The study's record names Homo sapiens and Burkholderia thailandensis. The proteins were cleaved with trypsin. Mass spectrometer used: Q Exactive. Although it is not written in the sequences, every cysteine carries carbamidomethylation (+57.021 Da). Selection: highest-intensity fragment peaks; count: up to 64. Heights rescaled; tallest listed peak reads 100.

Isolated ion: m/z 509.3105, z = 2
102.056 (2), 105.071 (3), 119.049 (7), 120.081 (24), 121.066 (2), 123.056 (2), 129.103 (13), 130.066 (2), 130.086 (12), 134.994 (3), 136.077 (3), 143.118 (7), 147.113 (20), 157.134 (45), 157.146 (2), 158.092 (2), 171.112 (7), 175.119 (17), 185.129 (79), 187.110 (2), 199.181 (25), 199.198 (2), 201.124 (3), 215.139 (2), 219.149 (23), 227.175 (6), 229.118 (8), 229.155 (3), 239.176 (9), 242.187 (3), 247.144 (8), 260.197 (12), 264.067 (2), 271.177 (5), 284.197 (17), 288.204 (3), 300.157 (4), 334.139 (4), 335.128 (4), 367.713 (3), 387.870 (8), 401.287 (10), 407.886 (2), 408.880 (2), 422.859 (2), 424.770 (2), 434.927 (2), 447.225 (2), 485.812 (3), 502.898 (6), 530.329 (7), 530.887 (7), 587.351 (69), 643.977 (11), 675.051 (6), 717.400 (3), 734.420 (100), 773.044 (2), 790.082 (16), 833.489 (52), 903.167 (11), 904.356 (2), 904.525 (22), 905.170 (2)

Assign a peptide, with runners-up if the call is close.
LAVFGELLR, almost certain, 99%

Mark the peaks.
E immonium = 102.056, F immonium = 120.081, int. AV-28 = 143.118, a2 = 157.134, y1-17 = 158.092, int. AV = 171.112, y1 = 175.119, b2 = 185.129, int. LL-28 = 199.181, int. VF-28 = 219.149, int. LL = 227.175, int. VF = 247.144, y2-17 = 271.177, b3 = 284.197, y2 = 288.204, int. GEL = 300.157, int. FGE = 334.139, y6(2+) = 367.713, y3 = 401.287, int. FGEL = 447.225, y4 = 530.329, y5 = 587.351, y6-17 = 717.400, y6 = 734.420, y7 = 833.489, y8 = 904.525

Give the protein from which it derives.
3-deoxy-D-manno-octulosonate 8-phosphate phosphatase KdsC (C7S16_2996, A0AAW9D494, Burkholderia thailandensis), residues 92 to 100.

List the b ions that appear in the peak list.
b2 and b3.

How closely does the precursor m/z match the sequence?
The theoretical m/z is 509.3082, which gives an error of +4.5 ppm.

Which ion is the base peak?
Peak at m/z 734.420, assigned y6: the last 6 residues (FGELLR), charge 1+.